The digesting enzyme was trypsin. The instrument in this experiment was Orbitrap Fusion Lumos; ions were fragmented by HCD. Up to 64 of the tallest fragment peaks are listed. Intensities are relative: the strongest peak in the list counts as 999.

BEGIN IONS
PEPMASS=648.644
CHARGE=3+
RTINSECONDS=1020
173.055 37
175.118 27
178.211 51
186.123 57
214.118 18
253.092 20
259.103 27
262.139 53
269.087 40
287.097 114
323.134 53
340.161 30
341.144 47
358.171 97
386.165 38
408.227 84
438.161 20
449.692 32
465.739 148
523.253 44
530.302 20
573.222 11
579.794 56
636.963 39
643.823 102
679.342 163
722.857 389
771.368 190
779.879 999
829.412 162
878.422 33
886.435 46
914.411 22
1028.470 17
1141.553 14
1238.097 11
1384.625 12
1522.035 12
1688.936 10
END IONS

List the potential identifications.
GDNVNSAQIDDREQQVR
Confidence in the match: 0.99

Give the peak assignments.
173.055: b2, 175.118: y1, 186.123: internal-NV-CO, 214.118: internal-NV, 259.103: a3, 269.087: b3-H2O, 287.097: b3, 358.171: a4, 386.165: b4, 408.227: y6++, 465.739: y7++, 523.253: y8++, 530.302: y4, 579.794: y9++, 643.823: y10++, 679.342: y11++, 722.857: y12++, 771.368: y13-NH3++, 779.879: y13++, 829.412: y14++, 886.435: y15++, 1028.470: y8-NH3, 1141.553: y9-NH3

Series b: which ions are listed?
b2, b3 and b4.

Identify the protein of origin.
ATP-dependent zinc metalloprotease FtsH (ftsH, I7GG40), residues 47 to 63.

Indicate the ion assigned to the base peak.
Ion y13++ is the peak at m/z 779.879: the last 13 residues (NSAQIDDREQQVR), charge 2+.